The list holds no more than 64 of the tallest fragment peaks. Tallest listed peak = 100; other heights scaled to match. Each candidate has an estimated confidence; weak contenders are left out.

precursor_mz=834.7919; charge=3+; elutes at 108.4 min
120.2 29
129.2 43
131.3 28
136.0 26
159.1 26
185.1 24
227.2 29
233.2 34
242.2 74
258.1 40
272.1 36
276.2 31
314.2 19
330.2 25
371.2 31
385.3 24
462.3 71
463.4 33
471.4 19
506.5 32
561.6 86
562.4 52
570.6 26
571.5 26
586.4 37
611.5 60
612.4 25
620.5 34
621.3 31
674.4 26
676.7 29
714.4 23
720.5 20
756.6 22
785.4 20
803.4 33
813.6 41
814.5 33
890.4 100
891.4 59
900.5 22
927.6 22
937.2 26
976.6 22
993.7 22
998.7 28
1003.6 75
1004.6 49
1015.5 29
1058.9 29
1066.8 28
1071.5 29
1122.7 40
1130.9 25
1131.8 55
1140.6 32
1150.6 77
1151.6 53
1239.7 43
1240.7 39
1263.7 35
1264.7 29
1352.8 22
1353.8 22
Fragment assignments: y2 +EK 276.2, y3 +W 462.3, y5 +IV 674.4, y6 +E 803.4, y7 +S 890.4, y8 +L 1003.6, y9 +F 1150.6, y10 +L 1263.7, y18^2 1066.8, b2 +LQ 242.2, b3 +E 371.2, b10 1140.6, b11 +V 1239.7, b11^2 620.5, b12 +L 1352.8, b12^2 676.7, y1-18 129.2, y6-18 785.4, immonium F 120.2, immonium W 159.1, y7 isotope 891.4, y8 isotope 1004.6, y9 isotope 1151.6, b11 isotope 1240.7, y10 isotope 1264.7, b12 isotope 1353.8
Proposed sequence: LQELADRNVTVLFLSEIVWEK [99%]
Elemental formula: C115H184N28O34
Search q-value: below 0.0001
Protein: Origin recognition complex subunit 5 (ORC5, O43913)
Residues: 144-164
Precursor neutral mass: 2501.354 Da
Residues the ladder does not order: L1-Q2, L4-T10, I17-V18, E20-K21

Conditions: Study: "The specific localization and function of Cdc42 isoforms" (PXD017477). The biological material was derived from Homo sapiens. The study asks whether the two splice isoforms of CDC42, the ubiquitous (CDC42u) and the brain isoform (CDC42b), bind different partners. GFP-tagged constitutively active forms of each isoform, and a GFP-only control, were expressed in HEK cells and pulled down with GFP-Trap beads. Co-precipitated proteins were identified by LC-MS/MS with 4 replicates per condition. Sample conditions: strain: HEK; material: cell lysate; extract: GFP-Trap immunoprecipitation, on-bead trypsin/LysC digest; time: 2 days after transfection. Enzymatic digestion was performed using trypsin. Measured on Orbitrap Fusion (HCD). Expect fragment mass errors of up to 0.5 m/z.